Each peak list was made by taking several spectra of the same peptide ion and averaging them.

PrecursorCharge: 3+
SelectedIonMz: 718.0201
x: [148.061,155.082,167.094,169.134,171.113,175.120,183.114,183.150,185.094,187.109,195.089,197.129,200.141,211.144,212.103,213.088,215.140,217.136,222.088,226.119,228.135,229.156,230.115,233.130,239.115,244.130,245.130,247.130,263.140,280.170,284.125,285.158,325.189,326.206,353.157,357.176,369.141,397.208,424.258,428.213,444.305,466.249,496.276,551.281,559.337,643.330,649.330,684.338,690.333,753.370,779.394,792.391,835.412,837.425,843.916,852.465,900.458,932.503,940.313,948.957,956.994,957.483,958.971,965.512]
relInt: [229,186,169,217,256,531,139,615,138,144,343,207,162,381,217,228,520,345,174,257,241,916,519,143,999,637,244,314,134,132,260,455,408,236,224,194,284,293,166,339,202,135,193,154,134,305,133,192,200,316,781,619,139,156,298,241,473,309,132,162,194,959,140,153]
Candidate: THNLEPYFESFIN[+0.9840]N[+0.9840]LRR
Reliability: 99%
Mods: deamidation on N13 and deamidation on N14; Molecular formula: C97H142N26O30; Calculated mass: 2151.0385 Da; Residues whose order the peaks leave open: P6-Y7, F8-N13, L15-R16
Fragment ions:
y1: 175.12
b2: 239.12
y4 2+: 280.17
b3: 353.16
int. NLE: 357.18
b7 2+: 428.21
y3: 444.31
b4: 466.25
y4: 559.34
y10 2+: 649.33
y16 3+: 684.34
y12 2+: 779.39
y13-NH3 2+: 835.41
y13 2+: 843.92
y14 2+: 900.46
y15-NH3 2+: 948.96
y15 2+: 957.48

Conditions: Source species: Escherichia coli. Spectra were acquired by HCD fragmentation.